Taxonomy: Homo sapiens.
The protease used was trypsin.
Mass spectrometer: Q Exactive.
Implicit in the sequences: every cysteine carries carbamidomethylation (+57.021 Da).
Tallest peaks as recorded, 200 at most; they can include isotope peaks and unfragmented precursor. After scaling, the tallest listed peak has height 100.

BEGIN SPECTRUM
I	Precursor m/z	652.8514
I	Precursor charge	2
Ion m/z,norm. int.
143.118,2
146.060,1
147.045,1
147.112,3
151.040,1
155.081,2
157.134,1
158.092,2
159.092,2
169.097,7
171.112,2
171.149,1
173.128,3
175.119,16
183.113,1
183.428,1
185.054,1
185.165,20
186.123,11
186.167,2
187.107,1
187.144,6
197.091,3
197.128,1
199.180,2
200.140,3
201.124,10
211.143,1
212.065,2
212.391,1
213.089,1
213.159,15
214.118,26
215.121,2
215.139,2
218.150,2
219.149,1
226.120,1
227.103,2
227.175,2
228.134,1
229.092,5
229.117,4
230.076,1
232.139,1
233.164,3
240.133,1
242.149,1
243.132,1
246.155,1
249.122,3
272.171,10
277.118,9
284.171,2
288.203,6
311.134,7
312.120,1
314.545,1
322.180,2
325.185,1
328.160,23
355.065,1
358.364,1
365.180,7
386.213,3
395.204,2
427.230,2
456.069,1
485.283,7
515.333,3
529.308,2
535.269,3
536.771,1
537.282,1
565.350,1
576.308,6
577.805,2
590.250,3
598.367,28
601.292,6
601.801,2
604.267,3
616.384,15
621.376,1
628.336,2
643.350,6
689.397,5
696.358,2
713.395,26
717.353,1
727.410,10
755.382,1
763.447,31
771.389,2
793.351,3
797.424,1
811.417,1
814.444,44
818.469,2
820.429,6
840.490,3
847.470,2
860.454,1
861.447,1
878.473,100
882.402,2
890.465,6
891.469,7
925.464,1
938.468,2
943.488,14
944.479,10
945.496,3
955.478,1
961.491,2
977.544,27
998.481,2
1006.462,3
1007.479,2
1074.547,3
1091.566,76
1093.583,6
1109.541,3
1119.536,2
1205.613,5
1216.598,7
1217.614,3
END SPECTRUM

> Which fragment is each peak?
y1 = 175.119, y2 = 288.203, y4 = 515.333, y5 = 616.384, y6 = 763.447, y7 = 878.473, y8 = 977.544, y10 = 1205.613, b2 = 214.118, b3 = 328.160, b4 = 427.230, y1-NH3 = 158.092, y5-H2O = 598.367, y7-H2O = 860.454, y7-NH3 = 861.447, y9-NH3 = 1074.547, b2-NH3 = 197.091, b3-NH3 = 311.134, a2 = 186.123, internal II-CO = 199.180, internal NI-CO = 200.140, internal II = 227.175, internal NI = 228.134, internal NN = 229.092, internal FT = 249.122, b2 13C = 215.121

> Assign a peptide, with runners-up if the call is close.
VNNVDFTNIIR - 0.99

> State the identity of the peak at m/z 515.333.
The peak at m/z 515.333 is y4: the last 4 residues (NIIR), charge 1+.

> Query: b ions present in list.
b2, b3 and b4.